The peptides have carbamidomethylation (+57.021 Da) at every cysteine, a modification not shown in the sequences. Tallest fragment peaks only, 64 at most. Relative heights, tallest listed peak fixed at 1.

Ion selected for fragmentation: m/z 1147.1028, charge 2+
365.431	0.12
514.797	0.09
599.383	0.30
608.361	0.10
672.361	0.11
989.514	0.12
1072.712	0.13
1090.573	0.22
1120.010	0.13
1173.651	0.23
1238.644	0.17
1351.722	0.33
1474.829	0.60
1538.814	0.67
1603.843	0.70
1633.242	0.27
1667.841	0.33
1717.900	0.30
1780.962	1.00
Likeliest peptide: GPSTGLLESTLFTGWM(+15.99)PTLLR, 90%
Theoretical neutral mass: 2292.1824 Da
Share of listed intensity explained: 56%
Bonds covered: 6 of 20
Measured neutral mass: 2292.191 Da
Order not shown by the fragments: G1-L6, S9-F12, G14-M16, P17-R21
Ions assigned:
y5 599.383
y8 989.514
y9 1090.573
y13 1538.814
y14-CH4SO 1603.843
y14 1667.841
y15 1780.962

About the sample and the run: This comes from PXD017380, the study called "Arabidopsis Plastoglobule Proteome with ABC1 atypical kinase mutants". Sample origin: Arabidopsis thaliana. The sample: strain: Col-0; time: 2.5 weeks growth; medium: soil, 16 hour photoperiod. Cleavage enzyme: trypsin. Instrument | Q Exactive.